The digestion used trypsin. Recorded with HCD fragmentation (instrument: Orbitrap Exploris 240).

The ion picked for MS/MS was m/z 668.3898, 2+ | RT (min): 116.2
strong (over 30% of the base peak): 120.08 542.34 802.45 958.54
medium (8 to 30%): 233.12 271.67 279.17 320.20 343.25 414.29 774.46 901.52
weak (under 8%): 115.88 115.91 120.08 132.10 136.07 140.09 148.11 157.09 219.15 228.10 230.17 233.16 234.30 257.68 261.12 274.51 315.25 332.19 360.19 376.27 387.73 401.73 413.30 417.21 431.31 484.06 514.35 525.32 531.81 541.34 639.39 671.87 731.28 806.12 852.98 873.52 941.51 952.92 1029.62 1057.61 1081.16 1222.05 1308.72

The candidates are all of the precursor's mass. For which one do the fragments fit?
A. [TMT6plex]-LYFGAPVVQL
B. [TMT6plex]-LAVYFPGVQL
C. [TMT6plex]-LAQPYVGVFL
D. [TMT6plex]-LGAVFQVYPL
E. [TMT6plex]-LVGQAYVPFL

Option C.

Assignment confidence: confident
Peak labels: 120.08 imm F; 132.10 y1; 136.07 imm Y; 157.09 int(VG); 230.17 tag ion; 233.12 int(PY-CO); 261.12 int(PY); 279.17 y2; 315.25 a1; 343.25 b1; 360.19 int(PYV); 414.29 b2; 417.21 int(PYVG); 514.35 a3; 525.32 b3-NH3; 542.34 b3; 639.39 b4; 774.46 a5; 802.45 b5; 873.52 a6; 901.52 b6; 941.51 b7-NH3; 958.54 b7; 1029.62 a8; 1057.61 b8